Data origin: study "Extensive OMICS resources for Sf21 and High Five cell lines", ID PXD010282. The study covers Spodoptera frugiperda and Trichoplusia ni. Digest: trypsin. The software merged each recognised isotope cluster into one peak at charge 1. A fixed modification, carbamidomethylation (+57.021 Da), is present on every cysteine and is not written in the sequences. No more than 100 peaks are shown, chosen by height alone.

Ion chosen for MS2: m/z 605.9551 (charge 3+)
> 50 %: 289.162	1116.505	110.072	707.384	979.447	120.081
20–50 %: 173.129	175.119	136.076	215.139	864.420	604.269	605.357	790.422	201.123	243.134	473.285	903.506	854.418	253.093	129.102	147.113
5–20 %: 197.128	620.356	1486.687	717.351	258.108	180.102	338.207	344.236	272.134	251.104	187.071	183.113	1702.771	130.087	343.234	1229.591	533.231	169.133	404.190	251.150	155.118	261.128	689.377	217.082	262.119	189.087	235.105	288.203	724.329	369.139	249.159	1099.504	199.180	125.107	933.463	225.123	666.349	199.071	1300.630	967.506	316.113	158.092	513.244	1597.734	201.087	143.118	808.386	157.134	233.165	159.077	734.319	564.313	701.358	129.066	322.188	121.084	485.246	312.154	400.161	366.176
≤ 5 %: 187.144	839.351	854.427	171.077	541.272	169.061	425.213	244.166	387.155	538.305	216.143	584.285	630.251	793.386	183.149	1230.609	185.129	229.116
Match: LSEGEALHDFIAEDNR
Match confidence: 99%
PTMs: none; Precursor mass error: -0.0 ppm; Matched intensity: 54%; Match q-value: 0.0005; Precursor neutral mass: 1814.843 Da; Residues whose order the peaks leave open: G4-E5
Ions assigned: 175.119 [y1], 289.162 [y2], 404.190 [y3], 533.231 [y4], 604.269 [y5], 717.351 [y6], 864.420 [y7], 979.447 [y8], 1116.505 [y9], 1229.591 [y10], 1300.630 [y11], 1486.687 [y13], 1702.771 [y15], 201.123 [b2], 1099.504 [b10], 158.092 [y1-NH3], 272.134 [y2-NH3], 1597.734 [y14-H2O], 183.113 [b2-H2O], 312.154 [b3-H2O], 173.129 [a2], 157.134 [internal AL-CO], 159.077 [internal EG-CO], 169.061 [internal EG-H2O], 185.129 [internal AL], 187.071 [internal EG], 189.087 [internal SE-CO], 199.071 [internal SE-H2O], 201.087 [internal EA], 217.082 [internal SE], 251.150 [internal LH], 253.093 [internal HD], 258.108 [internal GEA], 316.113 [internal EGE], 322.188 [internal ALH], 366.176 [internal LHD], 400.161 [internal HDF], 513.244 [internal LHDF], 110.072 [immonium H], 120.081 [immonium F], 121.084 [immonium F iso1]